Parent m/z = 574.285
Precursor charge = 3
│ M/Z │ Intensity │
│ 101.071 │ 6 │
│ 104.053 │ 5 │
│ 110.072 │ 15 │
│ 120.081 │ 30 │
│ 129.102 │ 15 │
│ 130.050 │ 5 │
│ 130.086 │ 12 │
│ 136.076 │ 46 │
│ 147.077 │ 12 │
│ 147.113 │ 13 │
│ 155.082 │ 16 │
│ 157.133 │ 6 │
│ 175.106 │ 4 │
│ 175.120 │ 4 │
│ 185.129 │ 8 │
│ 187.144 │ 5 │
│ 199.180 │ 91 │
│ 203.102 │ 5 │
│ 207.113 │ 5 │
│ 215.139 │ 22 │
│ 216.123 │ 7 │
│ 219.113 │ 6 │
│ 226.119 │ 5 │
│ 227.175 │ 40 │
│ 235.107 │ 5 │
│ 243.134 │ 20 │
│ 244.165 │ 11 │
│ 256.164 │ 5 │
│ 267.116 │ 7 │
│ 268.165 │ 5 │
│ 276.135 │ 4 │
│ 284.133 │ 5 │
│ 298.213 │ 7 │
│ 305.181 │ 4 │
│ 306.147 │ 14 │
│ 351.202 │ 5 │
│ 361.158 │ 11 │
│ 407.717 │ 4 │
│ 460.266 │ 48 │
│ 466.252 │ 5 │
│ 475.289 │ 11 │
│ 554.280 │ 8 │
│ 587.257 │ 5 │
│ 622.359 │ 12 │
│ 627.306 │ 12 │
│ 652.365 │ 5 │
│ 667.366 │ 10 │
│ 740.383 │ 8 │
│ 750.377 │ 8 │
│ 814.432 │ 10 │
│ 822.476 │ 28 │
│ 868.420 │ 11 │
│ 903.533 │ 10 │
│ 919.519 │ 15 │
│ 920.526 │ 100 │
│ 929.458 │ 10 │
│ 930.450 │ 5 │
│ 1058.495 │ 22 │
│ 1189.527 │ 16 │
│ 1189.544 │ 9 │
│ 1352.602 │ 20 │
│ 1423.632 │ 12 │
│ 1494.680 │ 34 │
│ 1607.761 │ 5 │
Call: ILAAYMEDFLRNHQ 99%
Chemical formula: C77H117N21O22S
Monoisotopic mass: 1719.8403 Da
Intensity explained: 48%
Bonds covered: 12 of 13
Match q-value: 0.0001
Protein match: Phosphoserine aminotransferase (psat1, Q803I7)
Location: 355-368
Organism: Danio rerio
Ions assigned:
101.07	immonium Q
104.05	immonium M
110.07	immonium H
120.08	immonium F
130.05	y1-NH3
136.08	immonium Y
147.08	y1
157.13	internal-LA-CO
185.13	internal-LA
199.18	a2
207.11	internal-AY-CO
227.18	b2
235.11	internal-AY
256.16	internal-LAA
284.13	y2
298.21	b3
306.15	internal-AAY
407.72	y6 2+
554.28	y4
667.37	y5
814.43	y6
929.46	y7
1058.50	y8
1189.54	y9
1352.60	y10
1423.63	y11
1494.68	y12
1607.76	y13

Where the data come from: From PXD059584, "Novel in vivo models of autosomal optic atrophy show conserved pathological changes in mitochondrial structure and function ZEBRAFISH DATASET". The biological material was derived from Danio rerio. Sample details: material: larval heads. Proteolysis was carried out with trypsin. Analysis was carried out on Q Exactive. Note that fragments of known charge are reported as if singly charged.